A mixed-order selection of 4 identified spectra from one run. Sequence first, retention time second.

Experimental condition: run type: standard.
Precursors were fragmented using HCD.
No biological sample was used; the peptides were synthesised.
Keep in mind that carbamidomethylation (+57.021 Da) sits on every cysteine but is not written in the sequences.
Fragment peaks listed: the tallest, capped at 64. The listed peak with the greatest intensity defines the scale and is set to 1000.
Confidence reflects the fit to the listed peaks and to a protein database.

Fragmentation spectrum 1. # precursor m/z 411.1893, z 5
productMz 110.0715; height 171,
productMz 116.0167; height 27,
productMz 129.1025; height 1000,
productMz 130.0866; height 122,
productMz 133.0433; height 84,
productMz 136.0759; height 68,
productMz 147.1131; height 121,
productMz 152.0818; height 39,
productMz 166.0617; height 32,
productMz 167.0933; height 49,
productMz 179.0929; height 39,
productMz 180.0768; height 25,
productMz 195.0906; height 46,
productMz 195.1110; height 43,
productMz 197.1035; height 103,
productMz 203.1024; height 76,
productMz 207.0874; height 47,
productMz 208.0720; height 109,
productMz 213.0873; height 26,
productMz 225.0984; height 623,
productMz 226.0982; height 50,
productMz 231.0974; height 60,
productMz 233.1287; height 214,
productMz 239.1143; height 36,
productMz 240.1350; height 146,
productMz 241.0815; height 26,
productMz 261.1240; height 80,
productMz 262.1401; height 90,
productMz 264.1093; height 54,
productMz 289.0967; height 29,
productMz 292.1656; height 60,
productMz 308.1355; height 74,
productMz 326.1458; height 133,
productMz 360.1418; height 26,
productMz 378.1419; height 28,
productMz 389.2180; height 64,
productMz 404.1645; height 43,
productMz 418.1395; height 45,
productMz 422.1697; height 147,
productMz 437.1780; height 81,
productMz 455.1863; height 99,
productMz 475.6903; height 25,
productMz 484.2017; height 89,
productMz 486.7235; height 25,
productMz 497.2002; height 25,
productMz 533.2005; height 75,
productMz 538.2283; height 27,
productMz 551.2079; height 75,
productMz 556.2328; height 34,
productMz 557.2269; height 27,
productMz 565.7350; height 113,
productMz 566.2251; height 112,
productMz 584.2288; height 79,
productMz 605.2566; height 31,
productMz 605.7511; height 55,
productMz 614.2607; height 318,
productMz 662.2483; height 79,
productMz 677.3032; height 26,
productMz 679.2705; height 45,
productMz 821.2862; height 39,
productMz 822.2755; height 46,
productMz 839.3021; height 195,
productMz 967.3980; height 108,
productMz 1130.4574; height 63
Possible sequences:
#1 ISHTEEKPYKCQECDK: very strong
Annotated peaks:
productMz 110.0715; height 171; annotation immonium H,
productMz 116.0167; height 27; annotation none,
productMz 129.1025; height 1000; annotation y1-18,
productMz 130.0866; height 122; annotation y1-17,
productMz 133.0433; height 84; annotation immonium C(cam),
productMz 136.0759; height 68; annotation immonium Y,
productMz 147.1131; height 121; annotation y1,
productMz 152.0818; height 39; annotation none,
productMz 166.0617; height 32; annotation none,
productMz 167.0933; height 49; annotation none,
productMz 179.0929; height 39; annotation none,
productMz 180.0768; height 25; annotation none,
productMz 195.0906; height 46; annotation none,
productMz 195.1110; height 43; annotation none,
productMz 197.1035; height 103; annotation none,
productMz 203.1024; height 76; annotation none,
productMz 207.0874; height 47; annotation none,
productMz 208.0720; height 109; annotation none,
productMz 213.0873; height 26; annotation none,
productMz 225.0984; height 623; annotation none,
productMz 226.0982; height 50; annotation none,
productMz 231.0974; height 60; annotation none,
productMz 233.1287; height 214; annotation none,
productMz 239.1143; height 36; annotation none,
productMz 240.1350; height 146; annotation none,
productMz 241.0815; height 26; annotation none,
productMz 261.1240; height 80; annotation none,
productMz 262.1401; height 90; annotation y2,
productMz 264.1093; height 54; annotation none,
productMz 289.0967; height 29; annotation none,
productMz 292.1656; height 60; annotation none,
productMz 308.1355; height 74; annotation internal SHT-18,
productMz 326.1458; height 133; annotation internal SHT,
productMz 360.1418; height 26; annotation internal TEE,
productMz 378.1419; height 28; annotation none,
productMz 389.2180; height 64; annotation internal KPY,
productMz 404.1645; height 43; annotation y3-18,
productMz 418.1395; height 45; annotation internal CQE,
productMz 422.1697; height 147; annotation y3,
productMz 437.1780; height 81; annotation none,
productMz 455.1863; height 99; annotation internal SHTE,
productMz 475.6903; height 25; annotation y7-17(2+),
productMz 484.2017; height 89; annotation y7(2+),
productMz 486.7235; height 25; annotation none,
productMz 497.2002; height 25; annotation internal HTEE,
productMz 533.2005; height 75; annotation y4-18,
productMz 538.2283; height 27; annotation none,
productMz 551.2079; height 75; annotation y4,
productMz 556.2328; height 34; annotation none,
productMz 557.2269; height 27; annotation none,
productMz 565.7350; height 113; annotation y8(2+),
productMz 566.2251; height 112; annotation none,
productMz 584.2288; height 79; annotation none,
productMz 605.2566; height 31; annotation y9-18(2+),
productMz 605.7511; height 55; annotation y9-17(2+),
productMz 614.2607; height 318; annotation y9(2+),
productMz 662.2483; height 79; annotation y5-17,
productMz 677.3032; height 26; annotation internal PYKCQ,
productMz 679.2705; height 45; annotation y5,
productMz 821.2862; height 39; annotation y6-18,
productMz 822.2755; height 46; annotation y6-17,
productMz 839.3021; height 195; annotation y6,
productMz 967.3980; height 108; annotation y7,
productMz 1130.4574; height 63; annotation y8
RT (min): 10.9

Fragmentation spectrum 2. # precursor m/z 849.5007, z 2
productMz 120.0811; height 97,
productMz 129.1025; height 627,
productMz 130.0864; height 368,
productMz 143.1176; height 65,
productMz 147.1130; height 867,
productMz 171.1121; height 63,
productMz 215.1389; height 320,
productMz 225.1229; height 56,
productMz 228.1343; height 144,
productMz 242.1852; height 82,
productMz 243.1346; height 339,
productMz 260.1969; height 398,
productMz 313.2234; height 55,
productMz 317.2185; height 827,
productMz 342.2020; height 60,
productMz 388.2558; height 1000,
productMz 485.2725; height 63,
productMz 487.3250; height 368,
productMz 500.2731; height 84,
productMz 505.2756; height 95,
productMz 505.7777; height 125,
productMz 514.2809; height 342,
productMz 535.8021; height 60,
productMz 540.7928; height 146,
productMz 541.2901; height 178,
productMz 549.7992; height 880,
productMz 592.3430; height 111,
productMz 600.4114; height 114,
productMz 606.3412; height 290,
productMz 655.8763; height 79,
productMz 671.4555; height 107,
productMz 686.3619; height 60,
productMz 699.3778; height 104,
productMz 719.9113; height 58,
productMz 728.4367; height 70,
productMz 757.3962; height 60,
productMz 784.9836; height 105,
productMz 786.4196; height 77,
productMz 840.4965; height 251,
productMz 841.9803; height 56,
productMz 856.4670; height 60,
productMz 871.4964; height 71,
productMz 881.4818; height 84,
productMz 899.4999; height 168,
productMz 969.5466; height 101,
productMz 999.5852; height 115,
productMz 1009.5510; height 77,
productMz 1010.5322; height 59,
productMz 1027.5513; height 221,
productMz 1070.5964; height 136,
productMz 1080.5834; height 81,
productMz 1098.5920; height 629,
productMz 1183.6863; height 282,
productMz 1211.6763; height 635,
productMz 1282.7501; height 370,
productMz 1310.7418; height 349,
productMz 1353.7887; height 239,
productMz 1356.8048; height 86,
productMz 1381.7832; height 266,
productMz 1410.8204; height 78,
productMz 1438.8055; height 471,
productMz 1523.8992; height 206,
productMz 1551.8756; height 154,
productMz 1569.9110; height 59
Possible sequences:
#1 ELVNSRSLQALVAGLK: very strong
Annotated peaks:
productMz 120.0811; height 97; annotation none,
productMz 129.1025; height 627; annotation y1-18,
productMz 130.0864; height 368; annotation y1-17,
productMz 143.1176; height 65; annotation internal VA-28,
productMz 147.1130; height 867; annotation y1,
productMz 171.1121; height 63; annotation internal VA,
productMz 215.1389; height 320; annotation a2,
productMz 225.1229; height 56; annotation b2-18,
productMz 228.1343; height 144; annotation internal VAG,
productMz 242.1852; height 82; annotation y2-18,
productMz 243.1346; height 339; annotation b2,
productMz 260.1969; height 398; annotation y2,
productMz 313.2234; height 55; annotation none,
productMz 317.2185; height 827; annotation y3,
productMz 342.2020; height 60; annotation b3,
productMz 388.2558; height 1000; annotation y4,
productMz 485.2725; height 63; annotation none,
productMz 487.3250; height 368; annotation y5,
productMz 500.2731; height 84; annotation none,
productMz 505.2756; height 95; annotation b9-18(2+),
productMz 505.7777; height 125; annotation none,
productMz 514.2809; height 342; annotation b9(2+),
productMz 535.8021; height 60; annotation none,
productMz 540.7928; height 146; annotation b10-18(2+),
productMz 541.2901; height 178; annotation b10-17(2+),
productMz 549.7992; height 880; annotation b10(2+),
productMz 592.3430; height 111; annotation none,
productMz 600.4114; height 114; annotation y6,
productMz 606.3412; height 290; annotation b11(2+),
productMz 655.8763; height 79; annotation b12(2+),
productMz 671.4555; height 107; annotation none,
productMz 686.3619; height 60; annotation none,
productMz 699.3778; height 104; annotation b6,
productMz 719.9113; height 58; annotation b14(2+),
productMz 728.4367; height 70; annotation y14(2+),
productMz 757.3962; height 60; annotation none,
productMz 784.9836; height 105; annotation y15(2+),
productMz 786.4196; height 77; annotation none,
productMz 840.4965; height 251; annotation p-18(2+),
productMz 841.9803; height 56; annotation none,
productMz 856.4670; height 60; annotation none,
productMz 871.4964; height 71; annotation a8,
productMz 881.4818; height 84; annotation b8-18,
productMz 899.4999; height 168; annotation b8,
productMz 969.5466; height 101; annotation none,
productMz 999.5852; height 115; annotation none,
productMz 1009.5510; height 77; annotation b9-18,
productMz 1010.5322; height 59; annotation b9-17,
productMz 1027.5513; height 221; annotation b9,
productMz 1070.5964; height 136; annotation a10,
productMz 1080.5834; height 81; annotation b10-18,
productMz 1098.5920; height 629; annotation b10,
productMz 1183.6863; height 282; annotation a11,
productMz 1211.6763; height 635; annotation b11,
productMz 1282.7501; height 370; annotation a12,
productMz 1310.7418; height 349; annotation b12,
productMz 1353.7887; height 239; annotation a13,
productMz 1356.8048; height 86; annotation y13,
productMz 1381.7832; height 266; annotation b13,
productMz 1410.8204; height 78; annotation none,
productMz 1438.8055; height 471; annotation b14,
productMz 1523.8992; height 206; annotation a15,
productMz 1551.8756; height 154; annotation b15,
productMz 1569.9110; height 59; annotation none
RT (min): 48.6

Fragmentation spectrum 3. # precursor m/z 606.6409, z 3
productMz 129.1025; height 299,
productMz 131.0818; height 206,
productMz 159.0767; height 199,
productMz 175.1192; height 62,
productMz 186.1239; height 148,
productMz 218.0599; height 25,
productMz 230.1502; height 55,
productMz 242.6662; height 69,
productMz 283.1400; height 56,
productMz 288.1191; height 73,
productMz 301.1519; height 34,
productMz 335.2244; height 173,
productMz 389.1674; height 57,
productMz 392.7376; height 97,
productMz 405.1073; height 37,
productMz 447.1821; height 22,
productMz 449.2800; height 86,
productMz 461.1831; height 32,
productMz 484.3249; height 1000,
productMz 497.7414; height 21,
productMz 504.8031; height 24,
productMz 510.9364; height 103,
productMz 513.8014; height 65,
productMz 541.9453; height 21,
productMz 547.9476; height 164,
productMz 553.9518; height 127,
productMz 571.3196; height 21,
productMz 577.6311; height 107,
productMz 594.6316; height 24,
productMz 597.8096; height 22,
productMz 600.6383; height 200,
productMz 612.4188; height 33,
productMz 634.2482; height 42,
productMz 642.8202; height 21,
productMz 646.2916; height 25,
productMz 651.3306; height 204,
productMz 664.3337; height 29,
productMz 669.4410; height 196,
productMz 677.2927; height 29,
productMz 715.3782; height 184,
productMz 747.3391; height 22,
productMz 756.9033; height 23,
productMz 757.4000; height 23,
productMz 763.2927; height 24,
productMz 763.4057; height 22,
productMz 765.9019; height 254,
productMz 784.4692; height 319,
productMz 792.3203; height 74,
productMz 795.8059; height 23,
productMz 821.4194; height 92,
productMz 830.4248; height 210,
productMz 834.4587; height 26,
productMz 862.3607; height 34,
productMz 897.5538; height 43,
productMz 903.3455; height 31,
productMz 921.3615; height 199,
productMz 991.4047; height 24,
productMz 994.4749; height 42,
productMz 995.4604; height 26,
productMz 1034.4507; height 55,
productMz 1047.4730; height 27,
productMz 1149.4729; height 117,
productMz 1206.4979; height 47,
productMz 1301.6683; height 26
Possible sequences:
#1 SAETKCDEIDGKPVLR: very strong
Annotated peaks:
productMz 129.1025; height 299; annotation none,
productMz 131.0818; height 206; annotation a2,
productMz 159.0767; height 199; annotation b2,
productMz 175.1192; height 62; annotation y1,
productMz 186.1239; height 148; annotation internal GK,
productMz 218.0599; height 25; annotation none,
productMz 230.1502; height 55; annotation internal TK,
productMz 242.6662; height 69; annotation y4(2+),
productMz 283.1400; height 56; annotation none,
productMz 288.1191; height 73; annotation b3,
productMz 301.1519; height 34; annotation internal DGK,
productMz 335.2244; height 173; annotation y6(2+),
productMz 389.1674; height 57; annotation b4,
productMz 392.7376; height 97; annotation y7(2+),
productMz 405.1073; height 37; annotation internal CDE,
productMz 447.1821; height 22; annotation none,
productMz 449.2800; height 86; annotation y8(2+),
productMz 461.1831; height 32; annotation b8(2+),
productMz 484.3249; height 1000; annotation y4,
productMz 497.7414; height 21; annotation none,
productMz 504.8031; height 24; annotation none,
productMz 510.9364; height 103; annotation y13(3+),
productMz 513.8014; height 65; annotation y9(2+),
productMz 541.9453; height 21; annotation none,
productMz 547.9476; height 164; annotation none,
productMz 553.9518; height 127; annotation y14(3+),
productMz 571.3196; height 21; annotation y10(2+),
productMz 577.6311; height 107; annotation y15(3+),
productMz 594.6316; height 24; annotation none,
productMz 597.8096; height 22; annotation none,
productMz 600.6383; height 200; annotation p-18(3+),
productMz 612.4188; height 33; annotation y5,
productMz 634.2482; height 42; annotation none,
productMz 642.8202; height 21; annotation y11-17(2+),
productMz 646.2916; height 25; annotation none,
productMz 651.3306; height 204; annotation y11(2+),
productMz 664.3337; height 29; annotation none,
productMz 669.4410; height 196; annotation y6,
productMz 677.2927; height 29; annotation b6,
productMz 715.3782; height 184; annotation y12(2+),
productMz 747.3391; height 22; annotation none,
productMz 756.9033; height 23; annotation y13-18(2+),
productMz 757.4000; height 23; annotation y13-18(2+) M+1,
productMz 763.2927; height 24; annotation none,
productMz 763.4057; height 22; annotation none,
productMz 765.9019; height 254; annotation y13(2+),
productMz 784.4692; height 319; annotation y7,
productMz 792.3203; height 74; annotation b7,
productMz 795.8059; height 23; annotation none,
productMz 821.4194; height 92; annotation y14-18(2+),
productMz 830.4248; height 210; annotation y14(2+),
productMz 834.4587; height 26; annotation none,
productMz 862.3607; height 34; annotation none,
productMz 897.5538; height 43; annotation y8,
productMz 903.3455; height 31; annotation b8-18,
productMz 921.3615; height 199; annotation b8,
productMz 991.4047; height 24; annotation none,
productMz 994.4749; height 42; annotation none,
productMz 995.4604; height 26; annotation none,
productMz 1034.4507; height 55; annotation b9,
productMz 1047.4730; height 27; annotation none,
productMz 1149.4729; height 117; annotation b10,
productMz 1206.4979; height 47; annotation b11,
productMz 1301.6683; height 26; annotation none
RT (min): 22.0

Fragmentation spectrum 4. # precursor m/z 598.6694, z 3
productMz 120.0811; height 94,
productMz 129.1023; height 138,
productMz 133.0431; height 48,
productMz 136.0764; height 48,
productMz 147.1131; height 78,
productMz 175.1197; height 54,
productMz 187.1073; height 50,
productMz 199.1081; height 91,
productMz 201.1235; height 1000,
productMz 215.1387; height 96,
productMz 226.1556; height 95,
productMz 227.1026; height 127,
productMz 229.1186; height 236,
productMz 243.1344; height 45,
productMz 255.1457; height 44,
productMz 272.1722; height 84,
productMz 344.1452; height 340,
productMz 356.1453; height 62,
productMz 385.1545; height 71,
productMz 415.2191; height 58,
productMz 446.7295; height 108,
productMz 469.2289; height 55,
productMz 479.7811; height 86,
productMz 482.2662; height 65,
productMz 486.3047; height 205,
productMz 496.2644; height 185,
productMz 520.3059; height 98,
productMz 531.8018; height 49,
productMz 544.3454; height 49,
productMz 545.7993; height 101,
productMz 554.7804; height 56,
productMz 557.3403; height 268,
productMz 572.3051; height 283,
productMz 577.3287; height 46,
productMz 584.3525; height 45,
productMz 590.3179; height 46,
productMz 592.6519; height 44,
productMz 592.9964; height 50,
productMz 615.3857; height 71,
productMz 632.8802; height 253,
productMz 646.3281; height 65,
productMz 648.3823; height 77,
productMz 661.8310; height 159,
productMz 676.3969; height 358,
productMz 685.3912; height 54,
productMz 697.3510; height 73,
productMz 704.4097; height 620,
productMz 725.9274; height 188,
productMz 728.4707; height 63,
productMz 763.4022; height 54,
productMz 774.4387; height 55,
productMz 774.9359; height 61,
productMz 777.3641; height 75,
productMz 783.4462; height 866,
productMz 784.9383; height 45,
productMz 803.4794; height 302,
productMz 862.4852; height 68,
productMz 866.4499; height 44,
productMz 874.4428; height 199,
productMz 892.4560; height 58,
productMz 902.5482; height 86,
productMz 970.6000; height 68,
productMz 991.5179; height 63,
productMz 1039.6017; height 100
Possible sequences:
#1 DIDVSPKHVVFATIPR: very strong
Annotated peaks:
productMz 120.0811; height 94; annotation immonium F,
productMz 129.1023; height 138; annotation none,
productMz 133.0431; height 48; annotation none,
productMz 136.0764; height 48; annotation none,
productMz 147.1131; height 78; annotation none,
productMz 175.1197; height 54; annotation y1,
productMz 187.1073; height 50; annotation internal VS,
productMz 199.1081; height 91; annotation none,
productMz 201.1235; height 1000; annotation a2,
productMz 215.1387; height 96; annotation internal TI,
productMz 226.1556; height 95; annotation internal PK,
productMz 227.1026; height 127; annotation none,
productMz 229.1186; height 236; annotation b2,
productMz 243.1344; height 45; annotation none,
productMz 255.1457; height 44; annotation y2-17,
productMz 272.1722; height 84; annotation y2,
productMz 344.1452; height 340; annotation b3,
productMz 356.1453; height 62; annotation none,
productMz 385.1545; height 71; annotation none,
productMz 415.2191; height 58; annotation internal IDVS,
productMz 446.7295; height 108; annotation b8(2+),
productMz 469.2289; height 55; annotation none,
productMz 479.7811; height 86; annotation none,
productMz 482.2662; height 65; annotation none,
productMz 486.3047; height 205; annotation y4,
productMz 496.2644; height 185; annotation b9(2+),
productMz 520.3059; height 98; annotation y9(2+),
productMz 531.8018; height 49; annotation none,
productMz 544.3454; height 49; annotation none,
productMz 545.7993; height 101; annotation b10(2+),
productMz 554.7804; height 56; annotation none,
productMz 557.3403; height 268; annotation y5,
productMz 572.3051; height 283; annotation none,
productMz 577.3287; height 46; annotation none,
productMz 584.3525; height 45; annotation y10(2+),
productMz 590.3179; height 46; annotation none,
productMz 592.6519; height 44; annotation none,
productMz 592.9964; height 50; annotation p-17(3+),
productMz 615.3857; height 71; annotation none,
productMz 632.8802; height 253; annotation y11(2+),
productMz 646.3281; height 65; annotation none,
productMz 648.3823; height 77; annotation none,
productMz 661.8310; height 159; annotation none,
productMz 676.3969; height 358; annotation y12(2+),
productMz 685.3912; height 54; annotation none,
productMz 697.3510; height 73; annotation none,
productMz 704.4097; height 620; annotation y6,
productMz 725.9274; height 188; annotation y13(2+),
productMz 728.4707; height 63; annotation none,
productMz 763.4022; height 54; annotation none,
productMz 774.4387; height 55; annotation y14-18(2+),
productMz 774.9359; height 61; annotation y14-17(2+),
productMz 777.3641; height 75; annotation none,
productMz 783.4462; height 866; annotation y14(2+),
productMz 784.9383; height 45; annotation none,
productMz 803.4794; height 302; annotation y7,
productMz 862.4852; height 68; annotation none,
productMz 866.4499; height 44; annotation none,
productMz 874.4428; height 199; annotation b8-18,
productMz 892.4560; height 58; annotation b8,
productMz 902.5482; height 86; annotation y8,
productMz 970.6000; height 68; annotation none,
productMz 991.5179; height 63; annotation b9,
productMz 1039.6017; height 100; annotation y9
RT (min): 38.5